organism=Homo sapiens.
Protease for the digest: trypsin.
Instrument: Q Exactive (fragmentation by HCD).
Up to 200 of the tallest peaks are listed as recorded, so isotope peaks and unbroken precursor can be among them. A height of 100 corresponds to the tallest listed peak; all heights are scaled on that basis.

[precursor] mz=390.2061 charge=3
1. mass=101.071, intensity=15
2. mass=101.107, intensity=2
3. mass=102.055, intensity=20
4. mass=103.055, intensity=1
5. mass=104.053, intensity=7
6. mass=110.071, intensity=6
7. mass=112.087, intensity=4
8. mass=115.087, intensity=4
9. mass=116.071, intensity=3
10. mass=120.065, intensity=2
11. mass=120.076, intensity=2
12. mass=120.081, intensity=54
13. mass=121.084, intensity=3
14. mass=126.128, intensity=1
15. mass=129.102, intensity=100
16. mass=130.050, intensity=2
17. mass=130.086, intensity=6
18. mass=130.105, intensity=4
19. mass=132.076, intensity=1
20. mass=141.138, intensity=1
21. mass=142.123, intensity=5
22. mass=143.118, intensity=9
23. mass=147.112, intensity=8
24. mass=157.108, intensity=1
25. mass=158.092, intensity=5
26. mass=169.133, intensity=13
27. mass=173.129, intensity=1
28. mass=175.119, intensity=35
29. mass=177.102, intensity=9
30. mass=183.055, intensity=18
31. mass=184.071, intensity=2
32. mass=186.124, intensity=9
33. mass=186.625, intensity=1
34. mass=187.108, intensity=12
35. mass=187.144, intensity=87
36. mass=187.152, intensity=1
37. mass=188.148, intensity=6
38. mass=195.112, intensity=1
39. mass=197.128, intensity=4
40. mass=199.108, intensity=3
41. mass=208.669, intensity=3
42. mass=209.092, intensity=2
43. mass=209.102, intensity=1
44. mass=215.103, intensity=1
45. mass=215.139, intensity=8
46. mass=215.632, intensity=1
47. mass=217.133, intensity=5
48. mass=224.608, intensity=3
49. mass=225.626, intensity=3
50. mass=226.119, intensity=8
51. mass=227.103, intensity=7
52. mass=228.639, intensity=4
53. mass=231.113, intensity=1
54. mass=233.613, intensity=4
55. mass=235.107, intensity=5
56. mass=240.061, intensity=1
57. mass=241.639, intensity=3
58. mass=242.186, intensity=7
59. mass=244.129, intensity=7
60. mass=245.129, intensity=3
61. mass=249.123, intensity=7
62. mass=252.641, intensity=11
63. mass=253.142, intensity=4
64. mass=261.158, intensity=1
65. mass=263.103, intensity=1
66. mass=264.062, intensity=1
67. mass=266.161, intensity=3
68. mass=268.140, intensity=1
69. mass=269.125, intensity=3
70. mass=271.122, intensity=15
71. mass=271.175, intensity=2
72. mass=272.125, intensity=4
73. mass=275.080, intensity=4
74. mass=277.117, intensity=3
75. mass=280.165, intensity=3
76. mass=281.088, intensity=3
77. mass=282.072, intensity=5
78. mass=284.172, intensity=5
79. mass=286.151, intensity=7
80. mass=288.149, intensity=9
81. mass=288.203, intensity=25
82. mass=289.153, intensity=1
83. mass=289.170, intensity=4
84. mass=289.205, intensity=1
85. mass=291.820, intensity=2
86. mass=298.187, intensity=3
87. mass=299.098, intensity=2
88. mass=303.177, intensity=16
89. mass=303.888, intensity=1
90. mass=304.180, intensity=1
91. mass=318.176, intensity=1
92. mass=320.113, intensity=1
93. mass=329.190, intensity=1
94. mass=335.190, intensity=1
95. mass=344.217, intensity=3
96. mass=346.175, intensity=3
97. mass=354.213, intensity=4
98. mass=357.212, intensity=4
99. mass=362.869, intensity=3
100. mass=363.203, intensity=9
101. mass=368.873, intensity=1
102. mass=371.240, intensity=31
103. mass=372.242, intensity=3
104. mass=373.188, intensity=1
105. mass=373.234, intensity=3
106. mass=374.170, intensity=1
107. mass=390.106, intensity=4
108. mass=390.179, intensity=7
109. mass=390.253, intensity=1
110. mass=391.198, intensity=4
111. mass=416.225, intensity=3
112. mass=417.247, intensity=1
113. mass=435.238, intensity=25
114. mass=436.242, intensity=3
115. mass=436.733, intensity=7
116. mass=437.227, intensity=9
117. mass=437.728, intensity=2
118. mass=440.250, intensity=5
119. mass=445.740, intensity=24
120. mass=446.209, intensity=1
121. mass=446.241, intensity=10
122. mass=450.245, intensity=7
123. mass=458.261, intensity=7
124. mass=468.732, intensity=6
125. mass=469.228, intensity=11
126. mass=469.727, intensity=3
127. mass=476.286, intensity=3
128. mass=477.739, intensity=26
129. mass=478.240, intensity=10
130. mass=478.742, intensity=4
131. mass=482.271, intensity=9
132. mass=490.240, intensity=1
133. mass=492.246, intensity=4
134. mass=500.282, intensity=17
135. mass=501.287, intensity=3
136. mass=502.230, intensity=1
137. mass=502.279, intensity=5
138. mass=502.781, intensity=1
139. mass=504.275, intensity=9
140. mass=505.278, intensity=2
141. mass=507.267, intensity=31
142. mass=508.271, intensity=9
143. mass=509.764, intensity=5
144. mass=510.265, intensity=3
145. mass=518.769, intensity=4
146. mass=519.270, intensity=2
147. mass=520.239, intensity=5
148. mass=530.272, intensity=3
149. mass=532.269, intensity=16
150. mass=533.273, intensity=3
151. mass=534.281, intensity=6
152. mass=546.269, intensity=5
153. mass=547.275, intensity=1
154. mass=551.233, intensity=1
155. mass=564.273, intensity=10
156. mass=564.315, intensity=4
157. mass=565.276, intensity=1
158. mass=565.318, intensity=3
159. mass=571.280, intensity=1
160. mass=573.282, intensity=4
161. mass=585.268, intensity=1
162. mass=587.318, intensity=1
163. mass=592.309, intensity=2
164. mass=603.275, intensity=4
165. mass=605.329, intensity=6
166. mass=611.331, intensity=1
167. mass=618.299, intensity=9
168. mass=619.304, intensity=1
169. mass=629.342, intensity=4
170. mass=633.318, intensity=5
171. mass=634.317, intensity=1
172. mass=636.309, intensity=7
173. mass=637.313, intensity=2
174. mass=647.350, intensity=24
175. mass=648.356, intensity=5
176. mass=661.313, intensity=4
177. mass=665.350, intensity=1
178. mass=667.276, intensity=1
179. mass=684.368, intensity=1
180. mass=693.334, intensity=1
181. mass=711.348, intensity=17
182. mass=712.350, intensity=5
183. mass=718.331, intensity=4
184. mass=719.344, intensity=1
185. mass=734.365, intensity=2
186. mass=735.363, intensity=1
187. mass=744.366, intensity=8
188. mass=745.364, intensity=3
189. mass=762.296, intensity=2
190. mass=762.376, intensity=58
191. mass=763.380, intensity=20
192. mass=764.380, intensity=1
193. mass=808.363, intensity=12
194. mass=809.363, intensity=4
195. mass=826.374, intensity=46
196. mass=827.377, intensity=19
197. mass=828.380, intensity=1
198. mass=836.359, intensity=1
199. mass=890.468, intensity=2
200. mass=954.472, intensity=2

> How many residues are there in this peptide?
Peptide length = 9 residues.

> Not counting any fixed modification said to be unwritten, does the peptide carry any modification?
Yes, record oxidation on M7.

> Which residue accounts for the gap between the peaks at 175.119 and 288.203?
Gap: 113.084 | Match: leucine or isoleucine (L/I) | Residue mass: 113.084

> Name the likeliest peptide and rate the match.
TLKDFEM(ox)IR (99%)

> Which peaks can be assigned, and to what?
175.119	y1+
288.203	y2+
435.238	y3+
711.348	y5+
826.374	y6+
954.472	y7+
477.739	y7++
534.281	y8++
215.139	b2+
458.261	b4+
605.329	b5+
734.365	b6+
157.108	y1-H2O+
158.092	y1-NH3+
271.175	y2-NH3+
371.240	y3-CH4SO+
500.282	y4-CH4SO+
546.269	y4-H2O+
647.350	y5-CH4SO+
693.334	y5-H2O+
762.376	y6-CH4SO+
808.363	y6-H2O+
890.468	y7-CH4SO+
445.740	y7-CH4SO++
468.732	y7-H2O++
469.228	y7-NH3++
502.279	y8-CH4SO++
197.128	b2-H2O+
440.250	b4-H2O+
587.318	b5-H2O+
187.144	a2+
368.873	p-CH4SO+++
357.212	int. LKD
391.198	int. KDF
520.239	int. KDFE
101.107	immonium K
102.055	immonium E
104.053	immonium M
112.087	immonium R-NH3
120.081	immonium F
121.084	immonium F 13C
188.148	a2+ 13C
289.205	y2+ 13C
372.242	y3-CH4SO+ 13C
436.242	y3+ 13C
446.241	y7-CH4SO++ 13C
469.727	y7-NH3++ 13C
478.240	y7++ 13C
478.742	y7++ 13C2
501.287	y4-CH4SO+ 13C
502.781	y8-CH4SO++ 13C
547.275	y4-H2O+ 13C
648.356	y5-CH4SO+ 13C
712.350	y5+ 13C
735.363	b6+ 13C
763.380	y6-CH4SO+ 13C
764.380	y6-CH4SO+ 13C2
809.363	y6-H2O+ 13C
827.377	y6+ 13C
828.380	y6+ 13C2

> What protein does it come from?
Mitochondrial intermediate peptidase (MIPEP, Q99797), residues 332 to 340.

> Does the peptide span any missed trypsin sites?
Missed cleavage count: 1; located after K3.

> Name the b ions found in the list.
b2, b4, b5 and b6.